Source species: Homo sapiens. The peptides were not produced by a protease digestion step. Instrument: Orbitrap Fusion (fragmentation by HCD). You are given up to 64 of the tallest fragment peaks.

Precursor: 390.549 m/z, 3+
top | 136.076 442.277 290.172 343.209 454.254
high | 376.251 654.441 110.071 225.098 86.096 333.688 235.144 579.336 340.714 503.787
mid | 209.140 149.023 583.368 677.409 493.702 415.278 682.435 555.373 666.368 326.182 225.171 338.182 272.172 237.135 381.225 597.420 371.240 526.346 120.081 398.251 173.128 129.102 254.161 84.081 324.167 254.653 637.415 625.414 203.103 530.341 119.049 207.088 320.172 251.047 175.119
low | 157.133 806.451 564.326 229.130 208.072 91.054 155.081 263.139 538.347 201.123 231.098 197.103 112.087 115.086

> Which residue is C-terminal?
That is leucine or isoleucine (L/I).

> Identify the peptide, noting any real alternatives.
YVTEFNKRL (confident)

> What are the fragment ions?
136.076 is imm Y, 454.254 is y7^2, 86.096 is imm L/I, 235.144 is a2, 503.787 is y8^2, 677.409 is y5, 120.081 is imm F, 84.081 is imm K-NH3, 530.341 is y4, 806.451 is y6, 263.139 is b2, 112.087 is imm R-NH3

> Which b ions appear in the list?
b2.

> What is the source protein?
Alpha-protein kinase 1 (ALPK1, Q96QP1), residues 1091 to 1099.

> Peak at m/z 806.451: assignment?
m/z: 806.451 | Ion: y6 | Description: the last 6 residues (EFNKRL), charge 1+